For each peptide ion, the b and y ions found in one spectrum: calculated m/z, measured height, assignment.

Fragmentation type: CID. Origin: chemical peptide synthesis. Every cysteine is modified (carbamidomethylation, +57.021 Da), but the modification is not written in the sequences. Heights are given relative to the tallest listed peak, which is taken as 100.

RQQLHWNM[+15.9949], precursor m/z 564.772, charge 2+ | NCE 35
  963.49(15) <b7>
  849.45(47) <b6>
  844.38(2) <y6>
  716.32(6) <y5>
  663.37(100) <b5>
  603.23(32) <y4>
  526.31(43) <b4>
  482.25(96) <b7^2+>
  466.18(42) <y3>
  425.23(19) <b6^2+>
  413.23(8) <b3>
  332.19(11) <b5^2+>
  302.12(2) <y4^2+>
  285.17(6) <b2>
  280.10(21) <y2>
  166.05(9) <y1>

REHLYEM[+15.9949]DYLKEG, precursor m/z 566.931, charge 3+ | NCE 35
  1366.61(3) <b10>
  1163.49(3) <y9>
  1000.43(12) <y8>
  871.39(15) <y7>
  828.40(8) <b6>
  812.38(6) <b12^2+>
  771.84(2) <y12^2+>
  747.86(28) <b11^2+>
  724.35(17) <y6>
  707.32(4) <y11^2+>
  699.36(16) <b5>
  683.81(60) <b10^2+>
  638.79(7) <y10^2+>
  627.27(51) <b9^2+>
  609.32(16) <y5>
  582.25(7) <y9^2+>
  545.73(100) <b8^2+>
  536.29(93) <b4>
  500.72(15) <y8^2+>
  488.22(18) <b7^2+>
  446.26(15) <y4>
  436.20(11) <y7^2+>
  423.21(31) <b3>
  414.70(17) <b6^2+>
  362.68(4) <y6^2+>
  350.18(18) <b5^2+>
  333.18(18) <y3>
  286.15(4) <b2>
  268.65(7) <b4^2+>
  223.63(3) <y4^2+>
  212.11(3) <b3^2+>
  205.08(6) <y2>

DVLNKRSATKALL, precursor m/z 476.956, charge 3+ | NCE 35
  726.43(2) <b6>
  703.43(3) <y7>
  657.42(4) <y12^2+>
  649.38(43) <b12^2+>
  616.40(3) <y6>
  607.88(100) <y11^2+>
  592.84(26) <b11^2+>
  570.32(4) <b5>
  557.32(34) <b10^2+>
  551.34(25) <y10^2+>
  545.37(3) <y5>
  494.32(12) <y9^2+>
  493.27(1) <b9^2+>
  444.32(5) <y4>
  442.75(2) <b8^2+>
  442.23(7) <b4>
  430.27(4) <y8^2+>
  407.23(3) <b7^2+>
  363.72(7) <b6^2+>
  328.19(2) <b3>
  245.19(4) <y2>
  215.10(12) <b2>

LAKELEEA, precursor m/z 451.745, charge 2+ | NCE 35
  813.44(12) <b7>
  789.40(10) <y7>
  718.36(39) <y6>
  684.39(45) <b6>
  590.27(6) <y5>
  555.35(16) <b5>
  461.22(2) <y4>
  442.27(94) <b4>
  407.22(100) <b7^2+>
  348.14(8) <y3>
  342.70(4) <b6^2+>
  313.22(4) <b3>
  219.10(8) <y2>
  185.13(16) <b2>

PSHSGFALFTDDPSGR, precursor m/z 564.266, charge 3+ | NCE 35
  1275.56(3) <b12>
  1078.52(1) <y10>
  1007.48(2) <y9>
  944.46(22) <b9>
  894.40(36) <y8>
  797.39(72) <b8>
  753.85(16) <y14^2+>
  747.33(100) <y7>
  730.33(4) <b14^2+>
  686.81(4) <b13^2+>
  685.32(13) <y13^2+>
  684.31(36) <b7>
  646.28(74) <y6>
  641.81(1) <y12^2+>
  638.29(94) <b12^2+>
  613.27(13) <b6>
  580.77(42) <b11^2+>
  539.76(5) <y10^2+>
  531.25(45) <y5>
  523.26(60) <b10^2+>
  504.24(11) <y9^2+>
  472.73(85) <b9^2+>
  466.20(3) <b5>
  447.70(49) <y8^2+>
  416.23(87) <y4>
  409.18(3) <b4>
  399.20(49) <b8^2+>
  374.17(23) <y7^2+>
  342.66(12) <b7^2+>
  322.15(2) <b3>
  319.17(4) <y3>
  307.14(2) <b6^2+>
  266.13(2) <y5^2+>
  233.61(3) <b5^2+>
  232.14(1) <y2>
  208.62(4) <y4^2+>
  185.09(4) <b2>
  175.12(1) <y1>

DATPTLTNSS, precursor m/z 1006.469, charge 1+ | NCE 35
  901.43(34) <b9>
  820.40(27) <y8>
  814.39(12) <b8>
  719.36(100) <y7>
  700.35(14) <b7>
  599.30(18) <b6>
  521.26(5) <y5>

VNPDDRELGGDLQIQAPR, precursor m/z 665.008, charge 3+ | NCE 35
  1054.56(2) <y10>
  947.47(3) <y17^2+>
  940.52(1) <y8>
  939.45(2) <b8>
  890.45(100) <y16^2+>
  861.43(5) <b16^2+>
  841.93(1) <y15^2+>
  826.37(14) <b7>
  784.41(3) <y14^2+>
  761.88(13) <b14^2+>
  726.90(1) <y13^2+>
  712.41(9) <y6>
  705.34(14) <b13^2+>
  648.85(2) <y12^2+>
  641.31(8) <b12^2+>
  584.35(14) <y5>
  471.27(14) <y4>
  413.25(2) <y7^2+>
  356.71(1) <y6^2+>
  343.21(9) <y3>
  272.17(5) <y2>
  214.12(5) <b2>

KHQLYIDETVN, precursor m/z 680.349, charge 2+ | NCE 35
  1128.57(6) <b9>
  1094.54(3) <y9>
  1027.52(6) <b8>
  966.48(2) <y8>
  898.48(9) <b7>
  853.39(8) <y7>
  783.45(15) <b6>
  690.33(1) <y6>
  670.37(5) <b5>
  616.30(7) <y10^2+>
  614.32(100) <b10^2+>
  577.25(3) <y5>
  564.79(29) <b9^2+>
  514.26(3) <b8^2+>
  507.30(8) <b4>
  462.22(3) <y4>
  394.22(2) <b3>
  333.18(1) <y3>
  266.16(3) <b2>

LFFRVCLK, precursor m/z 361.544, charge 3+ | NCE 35
  485.27(54) <y7^2+>
  412.22(59) <b6^2+>
  411.74(100) <y6^2+>
  338.20(1) <y5^2+>
  261.16(19) <b2>

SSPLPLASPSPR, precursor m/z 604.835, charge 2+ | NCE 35
  1034.55(6) <b11>
  937.55(3) <y9>
  824.46(100) <y8>
  753.41(6) <b8>
  727.41(1) <y7>
  666.38(12) <b7>
  614.33(7) <y6>
  595.34(36) <b6>
  561.32(3) <y11^2+>
  543.29(24) <y5>
  456.26(12) <y4>
  412.73(15) <y8^2+>
  385.21(28) <b4>
  272.12(3) <b3>

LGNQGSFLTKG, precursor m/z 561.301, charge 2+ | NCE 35
  1008.51(17) <y10>
  951.49(9) <y9>
  918.47(24) <b9>
  837.45(16) <y8>
  817.42(12) <b8>
  709.39(100) <y7>
  704.34(10) <b7>
  652.37(18) <y6>
  565.33(1) <y5>
  523.79(78) <b10^2+>
  504.76(15) <y10^2+>
  476.25(44) <y9^2+>
  470.24(9) <b5>
  419.23(12) <y8^2+>
  418.27(26) <y4>
  413.21(24) <b4>
  355.20(8) <y7^2+>
  326.69(2) <y6^2+>
  305.18(27) <y3>
  285.16(8) <b3>
  283.17(2) <y5^2+>
  204.13(15) <y2>
  171.11(3) <b2>